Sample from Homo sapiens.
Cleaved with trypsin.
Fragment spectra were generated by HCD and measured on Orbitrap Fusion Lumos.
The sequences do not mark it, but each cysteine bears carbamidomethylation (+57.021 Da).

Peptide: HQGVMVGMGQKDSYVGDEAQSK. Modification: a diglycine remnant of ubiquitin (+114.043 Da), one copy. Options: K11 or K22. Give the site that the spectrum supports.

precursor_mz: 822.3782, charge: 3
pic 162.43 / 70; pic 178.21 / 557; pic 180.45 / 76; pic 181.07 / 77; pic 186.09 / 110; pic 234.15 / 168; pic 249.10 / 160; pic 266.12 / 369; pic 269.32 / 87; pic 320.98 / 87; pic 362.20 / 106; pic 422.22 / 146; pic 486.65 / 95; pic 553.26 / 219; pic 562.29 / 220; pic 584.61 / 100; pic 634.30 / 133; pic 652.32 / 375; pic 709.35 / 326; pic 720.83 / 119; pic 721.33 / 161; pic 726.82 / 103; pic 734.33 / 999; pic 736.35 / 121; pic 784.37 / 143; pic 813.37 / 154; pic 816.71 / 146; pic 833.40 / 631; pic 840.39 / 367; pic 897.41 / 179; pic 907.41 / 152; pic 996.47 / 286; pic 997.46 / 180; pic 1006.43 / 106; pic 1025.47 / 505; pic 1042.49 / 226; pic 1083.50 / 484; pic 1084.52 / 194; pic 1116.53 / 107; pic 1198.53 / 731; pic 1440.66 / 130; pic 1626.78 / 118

Localization to K11 is in line with y7 at 734.33, y8 at 833.40 and y11 at 1198.53; localization to K22 is not. The modification resides on K11; written in full, HQGVMVGMGQK(gg)DSYVGDEAQSK.

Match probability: 0.99
Fragment assignments: [(186.09, "internal QG"), (234.15, "y2"), (249.10, "b2-17"), (266.12, "b2"), (362.20, "y3"), (422.22, "b4"), (553.26, "b5"), (562.29, "y5"), (634.30, "b11^2"), (652.32, "b6"), (709.35, "b7"), (720.83, "y12^2"), (721.33, "y12^2 iso1"), (726.82, "b13-17^2"), (734.33, "y7"), (813.37, "y14^2"), (816.71, "precursor-17^3"), (833.40, "y8"), (840.39, "b8"), (897.41, "b9"), (907.41, "y16^2"), (996.47, "y9"), (1025.47, "b10"), (1083.50, "y10"), (1198.53, "y11"), (1440.66, "y12")]